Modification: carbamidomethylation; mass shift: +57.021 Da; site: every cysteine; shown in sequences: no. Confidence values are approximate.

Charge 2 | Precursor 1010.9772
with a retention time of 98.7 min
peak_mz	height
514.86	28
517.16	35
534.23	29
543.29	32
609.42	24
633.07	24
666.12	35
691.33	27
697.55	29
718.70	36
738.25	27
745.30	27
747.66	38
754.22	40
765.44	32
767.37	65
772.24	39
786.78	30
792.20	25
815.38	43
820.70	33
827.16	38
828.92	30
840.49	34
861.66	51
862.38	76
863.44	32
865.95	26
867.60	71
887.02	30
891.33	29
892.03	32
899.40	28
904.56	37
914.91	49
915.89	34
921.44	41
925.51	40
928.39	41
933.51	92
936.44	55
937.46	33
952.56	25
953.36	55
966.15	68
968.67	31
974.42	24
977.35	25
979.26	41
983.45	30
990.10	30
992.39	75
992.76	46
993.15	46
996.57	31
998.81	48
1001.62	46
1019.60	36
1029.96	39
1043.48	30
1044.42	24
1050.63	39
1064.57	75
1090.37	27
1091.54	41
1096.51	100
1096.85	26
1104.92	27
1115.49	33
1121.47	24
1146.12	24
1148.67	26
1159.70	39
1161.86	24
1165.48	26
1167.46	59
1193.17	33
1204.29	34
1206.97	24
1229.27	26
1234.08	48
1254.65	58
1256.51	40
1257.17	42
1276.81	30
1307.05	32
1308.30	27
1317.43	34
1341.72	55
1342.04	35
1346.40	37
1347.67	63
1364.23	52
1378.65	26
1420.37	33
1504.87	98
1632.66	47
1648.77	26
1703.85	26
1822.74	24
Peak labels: 862.38 (y8), 933.51 (y9 +A), 1096.51 (y10 +Y), 1167.46 (y11 +A), 1254.65 (y12 +S), 1341.72 (y13 +S), 1504.87 (y14 +Y), 1632.66 (y15 +Q), 1703.85 (y16 +A), 517.16 (b5), 767.37 (b7 +YS), 925.51 (b9 +SA), 1159.70 (b11 +YA), 1648.77 (b16), 863.44 (y8 isotope)
Proposed peptide: M[+15.9949]GLAQYSSAYASATDDLLK (confidence 99%)
Mods: oxidation on M1
Theoretical neutral mass: 2019.9459 Da
Precursor mass error: -3.0 ppm
Protein: ATP synthase F1 complex delta/epsilon subunit N-terminal domain-containing protein (AB1Y20_002519, A0AB34JAM8)
Protein's organism: Prymnesium parvum
Observed mass: 2019.940 Da
Residues the ladder does not order: M1-L3, S12-D16, L17-K19

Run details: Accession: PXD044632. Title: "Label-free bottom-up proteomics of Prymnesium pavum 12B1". The biological source of the sample is Prymnesium parvum. Recorded for this sample: strain: 12B1; material: lyophilized cell pellet; extract: tryptic peptides (urea/SDS lysate). For digestion, trypsin was used. Precursors were fragmented using CID; instrument: Orbitrap Fusion. Fragment masses are of low resolution, good to about 0.5 m/z.